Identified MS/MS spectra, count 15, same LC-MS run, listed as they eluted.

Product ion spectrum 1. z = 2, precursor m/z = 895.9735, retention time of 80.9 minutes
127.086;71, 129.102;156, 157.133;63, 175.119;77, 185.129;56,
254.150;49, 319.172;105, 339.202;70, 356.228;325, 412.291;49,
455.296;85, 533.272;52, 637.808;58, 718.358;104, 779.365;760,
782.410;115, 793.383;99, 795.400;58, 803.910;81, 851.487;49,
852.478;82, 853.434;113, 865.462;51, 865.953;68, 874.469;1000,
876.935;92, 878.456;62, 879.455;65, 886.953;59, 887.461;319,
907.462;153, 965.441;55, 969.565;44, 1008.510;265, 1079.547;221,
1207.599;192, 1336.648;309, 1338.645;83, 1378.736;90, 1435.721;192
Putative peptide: (carb)-AIKVEQATKPSFESGR
Posterior probability: 98%
Elemental formula: C77H127N23O26
Annotation: 175.119 (y1) | 319.172 (y3) | 779.365 (y7) | 907.462 (y8) | 1008.510 (y9) | 1079.547 (y10) | 1207.599 (y11) | 1336.648 (y12) | 1435.721 (y13) | 718.358 (y13^2+) | 782.410 (y14^2+) | 356.228 (b3) | 455.296 (b4) | 339.202 (b3-NH3) | 887.461 (prec-NH3^2+)

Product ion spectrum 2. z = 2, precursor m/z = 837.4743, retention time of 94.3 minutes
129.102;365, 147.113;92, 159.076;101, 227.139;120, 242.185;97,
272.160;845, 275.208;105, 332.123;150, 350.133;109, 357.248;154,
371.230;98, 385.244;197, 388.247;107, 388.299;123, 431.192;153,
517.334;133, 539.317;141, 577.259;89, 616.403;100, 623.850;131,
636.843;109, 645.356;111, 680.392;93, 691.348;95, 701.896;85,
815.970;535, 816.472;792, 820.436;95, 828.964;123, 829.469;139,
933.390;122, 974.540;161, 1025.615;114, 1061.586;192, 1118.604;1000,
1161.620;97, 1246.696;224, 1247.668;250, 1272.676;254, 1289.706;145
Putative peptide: TGLIK(carb)GSGTAEVELKK
Posterior probability: 98%
Elemental formula: C72H128N20O25
Annotation: 147.113 (y1) | 275.208 (y2) | 517.334 (y4) | 616.403 (y5) | 1061.586 (y10) | 1118.604 (y11) | 1289.706 (y12) | 645.356 (y12^2+) | 701.896 (y13^2+) | 159.076 (b2) | 272.160 (b3) | 385.244 (b4) | 129.102 (y1-H2O) | 1272.676 (y12-NH3) | 636.843 (y12-NH3^2+) | 539.317 (b5-NH3) | 357.248 (a4) | 828.964 (prec-NH3^2+) | 242.185 (internal-LK) | 371.230 (internal-ELK) | 829.469 (prec-NH3^2+ 13C)

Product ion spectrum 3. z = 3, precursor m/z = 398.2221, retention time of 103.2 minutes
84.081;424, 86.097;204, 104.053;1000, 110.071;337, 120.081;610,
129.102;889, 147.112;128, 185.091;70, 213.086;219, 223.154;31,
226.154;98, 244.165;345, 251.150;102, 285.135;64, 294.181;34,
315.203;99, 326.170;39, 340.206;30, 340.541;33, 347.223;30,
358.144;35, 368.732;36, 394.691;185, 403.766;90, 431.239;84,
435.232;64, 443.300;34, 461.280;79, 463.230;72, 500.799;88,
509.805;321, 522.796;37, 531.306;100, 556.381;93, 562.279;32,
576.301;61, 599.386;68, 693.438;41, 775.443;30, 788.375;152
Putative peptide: (carb)-MPDLHLKAPK
Posterior probability: 99%
Elemental formula: C53H89N15O14S
Annotation: 147.112 (y1) | 244.165 (y2) | 315.203 (y3) | 443.300 (y4) | 556.381 (y5) | 693.438 (y6) | 347.223 (y6^2+) | 403.766 (y7^2+) | 461.280 (y8^2+) | 509.805 (y9^2+) | 340.206 (y9^3+) | 129.102 (y1-H2O) | 226.154 (y2-H2O) | 500.799 (y9-H2O^2+) | 185.091 (internal-PD-CO) | 213.086 (internal-PD) | 223.154 (internal-LH-CO) | 251.150 (internal-LH) | 326.170 (internal-PDL) | 463.230 (internal-PDLH) | 84.081 (imm. K-NH3) | 86.097 (imm. L/I) | 104.053 (imm. M) | 110.071 (imm. H) | 340.541 (y9^3+ 13C)

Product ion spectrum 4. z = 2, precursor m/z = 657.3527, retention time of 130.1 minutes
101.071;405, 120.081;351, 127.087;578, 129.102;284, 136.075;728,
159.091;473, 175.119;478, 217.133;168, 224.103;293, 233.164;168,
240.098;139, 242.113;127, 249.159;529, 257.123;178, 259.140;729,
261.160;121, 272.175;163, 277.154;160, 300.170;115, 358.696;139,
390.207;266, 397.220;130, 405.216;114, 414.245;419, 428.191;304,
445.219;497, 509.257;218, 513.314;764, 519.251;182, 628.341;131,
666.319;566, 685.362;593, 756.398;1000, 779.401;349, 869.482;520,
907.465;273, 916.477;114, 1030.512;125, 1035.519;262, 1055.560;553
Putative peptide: (carb)-SKWLAGDVPAAR
Posterior probability: 99%
Elemental formula: C58H92N18O17
Annotation: 175.119 (y1) | 414.245 (y4) | 513.314 (y5) | 628.341 (y6) | 685.362 (y7) | 756.398 (y8) | 869.482 (y9) | 1055.560 (y10) | 259.140 (b2) | 445.219 (b3) | 300.170 (y3-NH3) | 397.220 (y4-NH3) | 242.113 (b2-NH3) | 428.191 (b3-NH3) | 159.091 (imm. W)
Looks chimeric with: YLQQIFESQR (2+), giving 277.154 (b2) | 390.207 (y3) | 405.216 (b3) | 519.251 (y4) | 666.319 (y5) | 779.401 (y6) | 907.465 (y7) | 1035.519 (y8)

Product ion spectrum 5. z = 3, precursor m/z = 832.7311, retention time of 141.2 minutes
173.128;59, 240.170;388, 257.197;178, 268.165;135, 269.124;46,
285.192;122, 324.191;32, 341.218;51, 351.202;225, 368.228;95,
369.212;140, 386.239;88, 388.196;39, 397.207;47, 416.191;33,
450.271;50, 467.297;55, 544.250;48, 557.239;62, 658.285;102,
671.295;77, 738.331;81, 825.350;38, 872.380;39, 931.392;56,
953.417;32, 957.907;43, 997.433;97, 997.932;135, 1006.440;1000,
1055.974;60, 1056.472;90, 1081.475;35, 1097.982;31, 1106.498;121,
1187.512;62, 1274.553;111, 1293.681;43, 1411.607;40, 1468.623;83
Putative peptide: (carb)-KITVPGNFQGHSGAQC(cam)ITC(cam)SYK
Posterior probability: 99%
Elemental formula: C106H166N32O34S2
Annotation: 397.207 (y3) | 557.239 (y4) | 658.285 (y5) | 931.392 (y7) | 1187.512 (y10) | 1274.553 (y11) | 1411.607 (y12) | 1468.623 (y13) | 872.380 (y15^2+) | 957.907 (y17^2+) | 1006.440 (y18^2+) | 1055.974 (y19^2+) | 1106.498 (y20^2+) | 285.192 (b2) | 386.239 (b3) | 997.433 (y18-H2O^2+) | 997.932 (y18-NH3^2+) | 1097.982 (y20-NH3^2+) | 268.165 (b2-NH3) | 368.228 (b3-H2O) | 369.212 (b3-NH3) | 467.297 (b4-H2O) | 257.197 (a2) | 269.124 (internal-PGN) | 416.191 (internal-PGNF) | 544.250 (internal-PGNFQ) | 1056.472 (y19^2+ 13C)

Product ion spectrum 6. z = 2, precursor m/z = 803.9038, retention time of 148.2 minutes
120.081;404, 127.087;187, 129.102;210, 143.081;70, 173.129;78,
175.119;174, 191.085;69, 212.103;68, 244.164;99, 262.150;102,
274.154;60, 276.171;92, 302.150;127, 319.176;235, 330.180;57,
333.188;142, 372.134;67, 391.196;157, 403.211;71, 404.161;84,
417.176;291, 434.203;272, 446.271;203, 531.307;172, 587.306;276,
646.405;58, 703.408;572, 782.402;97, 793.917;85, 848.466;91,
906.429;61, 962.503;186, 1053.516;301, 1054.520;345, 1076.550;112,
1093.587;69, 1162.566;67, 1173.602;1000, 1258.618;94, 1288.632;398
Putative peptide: (carb)-FKDPNC(cam)VGTVLASR
Posterior probability: 99%
Elemental formula: C68H111N21O22S
Annotation: 175.119 (y1) | 262.150 (y2) | 333.188 (y3) | 446.271 (y4) | 703.408 (y7) | 962.503 (y9) | 1076.550 (y10) | 1173.602 (y11) | 587.306 (y11^2+) | 1288.632 (y12) | 319.176 (b2) | 434.203 (b3) | 302.150 (b2-NH3) | 417.176 (b3-NH3) | 212.103 (internal-PN) | 372.134 (internal-PNC(cam)) | 120.081 (imm. F)
Looks chimeric with: SMQGFPFYDKPMR (2+), giving 403.211 (y3) | 404.161 (b4) | 531.307 (y4) | 1053.516 (y8)

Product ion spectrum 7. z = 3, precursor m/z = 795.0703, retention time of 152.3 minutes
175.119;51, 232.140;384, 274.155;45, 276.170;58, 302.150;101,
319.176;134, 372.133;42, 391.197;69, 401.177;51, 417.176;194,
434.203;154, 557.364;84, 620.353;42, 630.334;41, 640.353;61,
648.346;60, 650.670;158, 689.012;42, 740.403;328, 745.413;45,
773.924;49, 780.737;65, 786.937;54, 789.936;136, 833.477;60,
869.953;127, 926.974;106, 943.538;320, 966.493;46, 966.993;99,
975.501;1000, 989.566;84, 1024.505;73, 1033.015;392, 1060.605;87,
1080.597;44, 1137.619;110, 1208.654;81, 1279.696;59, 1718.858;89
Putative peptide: (carb)-FKDPNC(cam)VGTVLASRPHTLDGR
Posterior probability: 90%
Elemental formula: C101H163N33O32S
Annotation: 175.119 (y1) | 232.140 (y2) | 740.403 (y14^2+) | 789.936 (y15^2+) | 869.953 (y16^2+) | 926.974 (y17^2+) | 975.501 (y18^2+) | 650.670 (y18^3+) | 1033.015 (y19^2+) | 689.012 (y19^3+) | 319.176 (b2) | 434.203 (b3) | 966.493 (y18-H2O^2+) | 966.993 (y18-NH3^2+) | 1024.505 (y19-NH3^2+) | 302.150 (b2-NH3) | 417.176 (b3-NH3) | 372.133 (internal-PNC(cam))

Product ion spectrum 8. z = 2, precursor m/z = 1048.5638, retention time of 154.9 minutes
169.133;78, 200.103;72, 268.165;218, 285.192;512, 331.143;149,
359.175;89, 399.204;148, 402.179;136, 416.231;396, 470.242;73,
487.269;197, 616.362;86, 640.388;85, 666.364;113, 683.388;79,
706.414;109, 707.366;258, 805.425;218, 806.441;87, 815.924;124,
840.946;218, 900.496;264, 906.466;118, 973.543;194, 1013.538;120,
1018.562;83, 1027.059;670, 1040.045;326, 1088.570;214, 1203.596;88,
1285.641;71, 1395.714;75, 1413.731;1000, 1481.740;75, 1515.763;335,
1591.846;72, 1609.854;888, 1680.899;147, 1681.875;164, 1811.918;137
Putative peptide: (carb)-LKMAPVPLDDSNRPASLTK
Posterior probability: 90%
Elemental formula: C90H154N26O29S
Annotation: 616.362 (y6) | 973.543 (y9) | 1088.570 (y10) | 1203.596 (y11) | 1413.731 (y13) | 707.366 (y13^2+) | 1609.854 (y15) | 805.425 (y15^2+) | 1680.899 (y16) | 840.946 (y16^2+) | 1811.918 (y17) | 906.466 (y17^2+) | 285.192 (b2) | 416.231 (b3) | 487.269 (b4) | 683.388 (b6) | 1395.714 (y13-H2O) | 1591.846 (y15-H2O) | 268.165 (b2-NH3) | 399.204 (b3-NH3) | 470.242 (b4-NH3) | 666.364 (b6-NH3) | 815.924 (b15-H2O^2+) | 1040.045 (prec-NH3^2+)

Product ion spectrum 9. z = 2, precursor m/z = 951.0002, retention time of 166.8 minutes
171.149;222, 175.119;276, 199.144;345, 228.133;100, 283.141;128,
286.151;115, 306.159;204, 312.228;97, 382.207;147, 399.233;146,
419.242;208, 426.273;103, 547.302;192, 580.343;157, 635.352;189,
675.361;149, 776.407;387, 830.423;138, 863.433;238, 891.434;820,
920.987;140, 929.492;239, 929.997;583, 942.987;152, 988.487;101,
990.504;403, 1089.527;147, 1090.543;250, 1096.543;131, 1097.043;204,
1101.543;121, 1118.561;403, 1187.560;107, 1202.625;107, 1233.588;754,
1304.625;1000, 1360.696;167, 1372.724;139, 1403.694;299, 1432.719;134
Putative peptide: (carb)-VVLNKADQVDTQQLMR
Posterior probability: 90%
Also possible: VVLNK(carb)ADQVDTQQLMR [10%]
Elemental formula: C79H137N25O27S
Annotation under the best match: 175.119 (y1) | 306.159 (y2) | 419.242 (y3) | 547.302 (y4) | 675.361 (y5) | 776.407 (y6) | 891.434 (y7) | 990.504 (y8) | 1118.561 (y9) | 1233.588 (y10) | 1304.625 (y11) | 1432.719 (y12) | 830.423 (y14^2+) | 1101.543 (y9-NH3) | 580.343 (b5-NH3) | 228.133 (internal-LN)

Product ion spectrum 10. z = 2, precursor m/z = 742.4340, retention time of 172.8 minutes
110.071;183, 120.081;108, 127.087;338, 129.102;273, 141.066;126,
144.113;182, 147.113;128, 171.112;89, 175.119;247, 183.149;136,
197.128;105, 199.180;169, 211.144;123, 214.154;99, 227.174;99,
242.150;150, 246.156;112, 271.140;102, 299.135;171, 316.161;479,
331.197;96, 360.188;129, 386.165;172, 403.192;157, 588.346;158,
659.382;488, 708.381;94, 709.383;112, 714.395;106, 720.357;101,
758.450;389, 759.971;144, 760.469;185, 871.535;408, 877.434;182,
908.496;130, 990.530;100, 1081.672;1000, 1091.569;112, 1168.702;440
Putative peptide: (carb)-SGKSPILVATAVAAR
Posterior probability: 99%
Elemental formula: C64H114N20O20
Annotation: 175.119 (y1) | 246.156 (y2) | 588.346 (y6) | 659.382 (y7) | 758.450 (y8) | 871.535 (y9) | 1081.672 (y11) | 1168.702 (y12) | 316.161 (b3) | 403.192 (b4) | 299.135 (b3-NH3) | 386.165 (b4-NH3) | 709.383 (b7-NH3) | 171.112 (internal-VA) | 183.149 (internal-PI-CO) | 199.180 (internal-IL-CO) | 211.144 (internal-PI) | 227.174 (internal-IL) | 242.150 (internal-AVA)

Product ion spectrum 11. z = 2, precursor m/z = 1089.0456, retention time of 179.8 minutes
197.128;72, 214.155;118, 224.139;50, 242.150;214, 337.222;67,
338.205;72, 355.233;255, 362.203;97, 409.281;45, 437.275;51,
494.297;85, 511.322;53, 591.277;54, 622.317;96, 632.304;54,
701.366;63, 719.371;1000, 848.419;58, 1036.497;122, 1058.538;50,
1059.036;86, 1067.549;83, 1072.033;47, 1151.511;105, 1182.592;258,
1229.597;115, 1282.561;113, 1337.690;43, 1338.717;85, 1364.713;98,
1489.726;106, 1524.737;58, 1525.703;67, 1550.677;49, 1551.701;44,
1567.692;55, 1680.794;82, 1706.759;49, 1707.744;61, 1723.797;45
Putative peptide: QLIVGVNK(carb)MDSTEPPYSQK
Posterior probability: 99%
Elemental formula: C94H153N25O32S
Annotation: 362.203 (y3) | 622.317 (y5) | 719.371 (y6) | 848.419 (y7) | 1036.497 (y9) | 1151.511 (y10) | 1282.561 (y11) | 1567.692 (y13) | 1723.797 (y15) | 242.150 (b2) | 355.233 (b3) | 511.322 (b5) | 701.366 (y6-H2O) | 1550.677 (y13-NH3) | 1706.759 (y15-NH3) | 224.139 (b2-H2O) | 337.222 (b3-H2O) | 338.205 (b3-NH3) | 437.275 (b4-NH3) | 494.297 (b5-NH3) | 214.155 (a2)

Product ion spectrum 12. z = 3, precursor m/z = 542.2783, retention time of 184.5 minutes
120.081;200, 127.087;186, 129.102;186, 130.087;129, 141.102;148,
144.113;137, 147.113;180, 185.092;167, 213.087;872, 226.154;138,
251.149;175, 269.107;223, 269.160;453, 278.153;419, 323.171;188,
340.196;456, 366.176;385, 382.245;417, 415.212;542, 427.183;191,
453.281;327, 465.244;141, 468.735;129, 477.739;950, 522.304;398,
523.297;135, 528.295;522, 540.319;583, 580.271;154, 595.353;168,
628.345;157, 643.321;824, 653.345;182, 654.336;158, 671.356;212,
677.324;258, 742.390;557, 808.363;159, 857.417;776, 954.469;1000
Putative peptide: (carb)-APKISMPDVDLHMK
Posterior probability: 99%
Elemental formula: C70H117N19O21S2
Annotation: 147.113 (y1) | 278.153 (y2) | 415.212 (y3) | 528.295 (y4) | 643.321 (y5) | 742.390 (y6) | 857.417 (y7) | 954.469 (y8) | 477.739 (y8^2+) | 340.196 (b3) | 453.281 (b4) | 540.319 (b5) | 671.356 (b6) | 129.102 (y1-H2O) | 130.087 (y1-NH3) | 468.735 (y8-H2O^2+) | 323.171 (b3-NH3) | 522.304 (b5-H2O) | 653.345 (b6-H2O) | 185.092 (internal-PD-CO) | 213.087 (internal-PD) | 226.154 (internal-PK) | 251.149 (internal-LH) | 269.107 (internal-HM) | 366.176 (internal-DLH) | 427.183 (internal-PDVD) | 465.244 (internal-VDLH) | 677.324 (internal-PDVDLH)

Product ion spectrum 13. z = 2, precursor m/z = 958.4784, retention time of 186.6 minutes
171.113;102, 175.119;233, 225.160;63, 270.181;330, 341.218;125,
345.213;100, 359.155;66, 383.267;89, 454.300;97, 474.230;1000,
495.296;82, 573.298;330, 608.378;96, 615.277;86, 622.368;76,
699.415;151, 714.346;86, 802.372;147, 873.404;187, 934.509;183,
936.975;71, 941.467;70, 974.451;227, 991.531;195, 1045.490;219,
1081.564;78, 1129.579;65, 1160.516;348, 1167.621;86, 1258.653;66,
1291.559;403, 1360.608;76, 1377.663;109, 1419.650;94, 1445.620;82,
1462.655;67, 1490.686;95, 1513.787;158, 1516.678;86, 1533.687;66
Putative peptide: GLVIAK(carb)MDATANDVPSDR
Posterior probability: 99%
Elemental formula: C79H134N24O29S
Annotation: 175.119 (y1) | 474.230 (y4) | 573.298 (y5) | 802.372 (y7) | 873.404 (y8) | 974.451 (y9) | 1045.490 (y10) | 1160.516 (y11) | 1291.559 (y12) | 1462.655 (y13) | 1533.687 (y14) | 171.113 (b2) | 270.181 (b3) | 383.267 (b4) | 454.300 (b5) | 1445.620 (y13-NH3) | 1516.678 (y14-NH3) | 608.378 (b6-NH3) | 359.155 (internal-DATA)

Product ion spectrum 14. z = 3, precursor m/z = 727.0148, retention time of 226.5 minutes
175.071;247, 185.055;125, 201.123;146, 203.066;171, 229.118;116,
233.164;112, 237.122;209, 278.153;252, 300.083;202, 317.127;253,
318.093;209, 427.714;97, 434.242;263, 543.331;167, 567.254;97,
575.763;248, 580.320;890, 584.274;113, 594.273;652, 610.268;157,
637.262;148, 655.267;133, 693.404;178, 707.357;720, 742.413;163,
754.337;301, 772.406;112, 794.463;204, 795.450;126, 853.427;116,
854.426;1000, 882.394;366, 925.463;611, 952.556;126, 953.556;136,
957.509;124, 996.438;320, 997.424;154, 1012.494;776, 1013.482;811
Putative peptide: DSDLSHVQNK(carb)SAFLC(cam)GVMK
Posterior probability: 99%
Elemental formula: C91H147N27O31S2
Annotation: 278.153 (y2) | 434.242 (y4) | 594.273 (y5) | 707.357 (y6) | 854.426 (y7) | 427.714 (y7^2+) | 925.463 (y8) | 1012.494 (y9) | 203.066 (b2) | 318.093 (b3) | 655.267 (b6) | 754.337 (b7) | 882.394 (b8) | 996.438 (b9) | 584.274 (b10^2+) | 185.055 (b2-H2O) | 300.083 (b3-H2O) | 637.262 (b6-H2O) | 575.763 (b10-NH3^2+) | 175.071 (a2) | 201.123 (internal-LS) | 229.118 (internal-DL) | 317.127 (internal-C(cam)GV)

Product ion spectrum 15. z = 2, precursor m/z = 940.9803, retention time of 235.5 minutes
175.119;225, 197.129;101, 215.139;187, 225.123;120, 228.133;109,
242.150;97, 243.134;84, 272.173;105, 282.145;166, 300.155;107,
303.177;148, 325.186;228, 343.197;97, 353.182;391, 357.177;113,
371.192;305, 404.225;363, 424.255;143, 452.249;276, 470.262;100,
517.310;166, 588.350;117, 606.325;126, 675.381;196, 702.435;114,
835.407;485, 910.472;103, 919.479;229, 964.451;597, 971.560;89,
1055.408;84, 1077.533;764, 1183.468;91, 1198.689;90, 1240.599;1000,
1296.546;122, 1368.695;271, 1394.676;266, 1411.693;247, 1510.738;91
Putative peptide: EIGAVK(carb)YLEC(cam)SALTQR
Posterior probability: 99%
Elemental formula: C80H133N23O27S
Annotation: 175.119 (y1) | 303.177 (y2) | 404.225 (y3) | 517.310 (y4) | 588.350 (y5) | 675.381 (y6) | 835.407 (y7) | 964.451 (y8) | 1077.533 (y9) | 1240.599 (y10) | 1411.693 (y11) | 243.134 (b2) | 300.155 (b3) | 371.192 (b4) | 470.262 (b5) | 1394.676 (y11-NH3) | 225.123 (b2-H2O) | 282.145 (b3-H2O) | 353.182 (b4-H2O) | 452.249 (b5-H2O) | 215.139 (a2) | 343.197 (a4) | 228.133 (internal-GAV) | 242.150 (internal-IGA)

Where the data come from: The origin of the sample is Homo sapiens. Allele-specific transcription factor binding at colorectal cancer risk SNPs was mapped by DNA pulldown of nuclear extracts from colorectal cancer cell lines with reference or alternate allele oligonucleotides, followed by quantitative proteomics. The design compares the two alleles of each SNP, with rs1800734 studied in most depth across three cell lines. The sample: strain: LoVo. The protease used was trypsin. Fragmentation | HCD.